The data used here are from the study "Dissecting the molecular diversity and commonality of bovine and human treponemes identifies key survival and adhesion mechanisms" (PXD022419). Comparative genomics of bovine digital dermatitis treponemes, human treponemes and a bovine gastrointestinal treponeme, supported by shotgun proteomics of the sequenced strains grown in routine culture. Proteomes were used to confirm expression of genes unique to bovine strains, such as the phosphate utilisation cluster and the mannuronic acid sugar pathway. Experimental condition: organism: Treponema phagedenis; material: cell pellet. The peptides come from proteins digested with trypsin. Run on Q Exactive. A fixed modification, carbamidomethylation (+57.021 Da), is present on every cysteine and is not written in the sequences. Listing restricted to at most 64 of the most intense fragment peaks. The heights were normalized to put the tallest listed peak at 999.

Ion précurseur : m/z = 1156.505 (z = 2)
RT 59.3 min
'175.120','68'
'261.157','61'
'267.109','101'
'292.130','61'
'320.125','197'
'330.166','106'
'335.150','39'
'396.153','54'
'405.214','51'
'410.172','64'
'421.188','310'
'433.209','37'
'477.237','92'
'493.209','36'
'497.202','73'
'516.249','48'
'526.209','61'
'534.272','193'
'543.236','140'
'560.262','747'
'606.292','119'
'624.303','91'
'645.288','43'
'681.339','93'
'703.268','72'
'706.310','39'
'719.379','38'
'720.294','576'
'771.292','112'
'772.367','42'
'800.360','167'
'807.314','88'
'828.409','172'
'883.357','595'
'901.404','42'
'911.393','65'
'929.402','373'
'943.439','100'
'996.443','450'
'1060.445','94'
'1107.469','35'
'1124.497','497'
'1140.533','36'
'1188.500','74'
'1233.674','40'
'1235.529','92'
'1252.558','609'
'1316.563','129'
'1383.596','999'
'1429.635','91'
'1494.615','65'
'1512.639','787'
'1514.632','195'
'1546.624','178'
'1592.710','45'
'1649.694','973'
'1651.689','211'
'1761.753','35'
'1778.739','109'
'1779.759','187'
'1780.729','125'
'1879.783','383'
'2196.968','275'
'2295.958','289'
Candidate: N[Deamidated]GFITEHEMQQLYCPQCR
ID confidence: confident
Intensity explained: 75% | From protein: Methionine--tRNA ligase (metG, A0A0B7GWC0) | Protein positions: 113-130 | Neutral mass: 2310.995 Da
Peak annotations: y_1 = 175.120 | internal EH = 267.109 | a_3 = 292.130 | b_3 = 320.125 | y_2 = 335.150 | internal EHE = 396.153 | a_4 = 405.214 | b_4 = 433.209 | internal TEHE = 497.202 | b_5-H2O = 516.249 | internal HEMQ = 526.209 | y_4-NH3 = 543.236 | y_4 = 560.262 | b_6-H2O = 645.288 | y_5-NH3 = 703.268 | y_5 = 720.294 | a_7 = 772.367 | b_7 = 800.360 | y_6 = 883.357 | a_8 = 901.404 | b_8-H2O = 911.393 | b_8 = 929.402 | y_7 = 996.443 | b_9 = 1060.445 | y_8-NH3 = 1107.469 | y_8 = 1124.497 | b_10 = 1188.500 | y_9-NH3 = 1235.529 | y_9 = 1252.558 | b_11 = 1316.563 | y_10 = 1383.596 | b_12 = 1429.635 | y_11 = 1512.639 | b_13 = 1592.710 | y_12 = 1649.694 | y_13 = 1778.739 | y_14 = 1879.783 | y_17 = 2196.968